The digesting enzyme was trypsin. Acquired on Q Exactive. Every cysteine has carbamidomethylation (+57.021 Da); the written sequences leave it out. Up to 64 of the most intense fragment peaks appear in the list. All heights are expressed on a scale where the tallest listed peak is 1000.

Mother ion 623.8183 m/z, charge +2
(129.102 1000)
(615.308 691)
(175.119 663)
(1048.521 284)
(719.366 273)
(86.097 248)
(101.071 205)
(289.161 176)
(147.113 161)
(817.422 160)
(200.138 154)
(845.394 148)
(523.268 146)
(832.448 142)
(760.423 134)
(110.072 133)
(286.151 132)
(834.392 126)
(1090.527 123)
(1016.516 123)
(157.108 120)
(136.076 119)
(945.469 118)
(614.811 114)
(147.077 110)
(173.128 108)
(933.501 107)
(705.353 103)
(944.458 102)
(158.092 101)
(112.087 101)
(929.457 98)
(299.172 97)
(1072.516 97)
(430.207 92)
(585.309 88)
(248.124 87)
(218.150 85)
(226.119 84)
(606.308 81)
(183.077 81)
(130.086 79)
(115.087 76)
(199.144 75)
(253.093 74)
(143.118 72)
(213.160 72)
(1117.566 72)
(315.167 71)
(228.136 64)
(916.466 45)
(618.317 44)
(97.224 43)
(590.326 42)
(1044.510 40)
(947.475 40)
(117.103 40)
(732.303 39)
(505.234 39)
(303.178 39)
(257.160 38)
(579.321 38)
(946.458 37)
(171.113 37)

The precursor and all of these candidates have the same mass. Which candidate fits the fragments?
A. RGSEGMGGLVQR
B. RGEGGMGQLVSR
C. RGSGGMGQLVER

Answer: A

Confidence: 99%
Fragment matches: [(86.097, "immonium L/I"), (101.071, "immonium Q"), (112.087, "immonium R-NH3"), (157.108, "y1-H2O"), (158.092, "y1-NH3"), (175.119, "y1"), (228.136, "internal GGL"), (286.151, "y2-NH3"), (303.178, "y2"), (430.207, "b4"), (614.811, "precursor-H2O^2"), (615.308, "precursor-NH3^2"), (732.303, "b8"), (760.423, "y7"), (817.422, "y8"), (845.394, "b9"), (916.466, "a10"), (929.457, "y9-NH3"), (944.458, "b10"), (945.469, "b10 13C"), (1072.516, "b11"), (1090.527, "y11")]
Apparently also in the isolation window: AKDTLTITDNR, charge 2, m/z 624.33; its peaks: b2 200.138, y2 289.161, b3 315.167, y4 505.234, y5 618.317, y6 719.366, y7 832.448, y8 933.501, y9 1048.521